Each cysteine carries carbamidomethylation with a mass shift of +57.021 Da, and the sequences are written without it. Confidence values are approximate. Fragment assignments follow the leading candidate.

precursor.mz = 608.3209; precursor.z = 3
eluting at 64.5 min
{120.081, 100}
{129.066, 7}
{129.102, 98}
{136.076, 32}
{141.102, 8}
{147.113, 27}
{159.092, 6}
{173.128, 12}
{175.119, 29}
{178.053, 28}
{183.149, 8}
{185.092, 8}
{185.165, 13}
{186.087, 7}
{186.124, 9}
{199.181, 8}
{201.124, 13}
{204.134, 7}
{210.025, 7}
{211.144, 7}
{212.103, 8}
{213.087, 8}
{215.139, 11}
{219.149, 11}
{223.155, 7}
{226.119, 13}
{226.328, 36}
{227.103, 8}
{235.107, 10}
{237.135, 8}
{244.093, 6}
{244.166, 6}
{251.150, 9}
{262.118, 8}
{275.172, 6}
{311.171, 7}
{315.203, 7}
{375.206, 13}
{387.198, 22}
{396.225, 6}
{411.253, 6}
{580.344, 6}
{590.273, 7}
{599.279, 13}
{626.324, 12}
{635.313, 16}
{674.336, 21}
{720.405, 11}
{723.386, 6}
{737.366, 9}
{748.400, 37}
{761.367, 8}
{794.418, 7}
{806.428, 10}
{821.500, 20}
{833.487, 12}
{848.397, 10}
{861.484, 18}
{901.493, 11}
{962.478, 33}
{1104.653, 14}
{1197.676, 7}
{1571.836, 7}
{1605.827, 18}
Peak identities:
- imm F, 120.08
- y1-H2O, 129.10
- imm Y, 136.08
- y1, 147.11
- y3, 375.21
- b5, 635.31
- a6, 720.41
- y6, 737.37
- b6, 748.40
- a7, 833.49
- y7-NH3, 848.40
- b7, 861.48
- y8, 962.48
Peptide: YRDTVLLPQTNFPMK (confidence 0.90)
Monoisotopic mass: 1821.9447 Da | Precursor mass error: -2.1 ppm | Precursor neutral mass: 1821.941 Da | Order not fixed by the main ion series: Y1-V5, P8-Q9, T10-F12, P13-M14

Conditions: Organism: Rattus norvegicus. enzyme=trypsin. Acquired on Orbitrap Exploris 480.